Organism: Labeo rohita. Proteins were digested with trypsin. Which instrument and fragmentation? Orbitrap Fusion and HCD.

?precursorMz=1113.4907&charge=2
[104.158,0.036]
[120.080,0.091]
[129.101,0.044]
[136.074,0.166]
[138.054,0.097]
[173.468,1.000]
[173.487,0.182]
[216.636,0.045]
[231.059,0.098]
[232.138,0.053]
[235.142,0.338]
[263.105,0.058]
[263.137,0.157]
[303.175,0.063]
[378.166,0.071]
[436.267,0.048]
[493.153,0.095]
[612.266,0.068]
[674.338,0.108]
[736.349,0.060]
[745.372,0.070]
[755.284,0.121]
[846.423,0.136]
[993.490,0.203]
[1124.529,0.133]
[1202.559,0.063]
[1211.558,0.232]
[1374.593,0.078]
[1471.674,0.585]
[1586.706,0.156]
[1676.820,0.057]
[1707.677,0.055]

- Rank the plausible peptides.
  1) YVDDFDPYSMFTAEEIAGR [99%]

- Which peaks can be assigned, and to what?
  imm F 120.080
imm Y 136.074
int(DD) 231.059
y2 232.138
a2 235.142
b2 263.137
y3 303.175
b3 378.166
int(DDFD) 493.153
y6 674.338
y13^2+ 736.349
y7 745.372
b6 755.284
y8 846.423
y9 993.490
y10 1124.529
y11 1211.558
y13 1471.674
y14 1586.706

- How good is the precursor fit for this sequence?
  Expected m/z 1113.4884; deviation +2.0 ppm.